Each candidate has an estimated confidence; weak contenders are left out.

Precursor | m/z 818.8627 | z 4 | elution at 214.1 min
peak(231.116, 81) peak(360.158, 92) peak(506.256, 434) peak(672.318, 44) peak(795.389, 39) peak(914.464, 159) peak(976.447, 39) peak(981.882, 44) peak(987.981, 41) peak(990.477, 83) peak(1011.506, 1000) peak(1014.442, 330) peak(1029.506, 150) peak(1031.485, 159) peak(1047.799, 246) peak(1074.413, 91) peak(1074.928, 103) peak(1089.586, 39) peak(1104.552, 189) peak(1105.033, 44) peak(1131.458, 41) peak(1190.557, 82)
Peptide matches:
1. MVDEMTWDHASVREC[Carbamidomethyl]DWLPGC[Carbamidomethyl]FYLVR (probable, 90%)
Modified residues: carbamidomethylation on C15 and carbamidomethylation on C21
Chemical formula: C144H210N38O42S4
Theoretical neutral mass: 3271.4348 Da
Bond coverage: 8 of 25
Order not fixed by the main ion series: E4-W7, D8-D16, G20-R26
Peaks accounted for:
ion	m/z
b2	231.116
y8^2	506.256
y7	914.464
y23^3	976.447
b16^2	981.882
y8	1011.506
y25^3	1047.799
b17^2	1074.928
b18^2	1131.458
y19^2	1190.557

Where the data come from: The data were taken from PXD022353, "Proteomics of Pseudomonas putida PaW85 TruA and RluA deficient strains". The biological material was derived from Pseudomonas putida KT2440. Recorded for this sample: strain: PaW85 (KT2440 isogenic); material: whole cells; genotype: rluA deletion; medium: M9 glucose + casamino acids; time: mid-log phase. Digestion of the proteins employed trypsin. MS used: LTQ Orbitrap XL.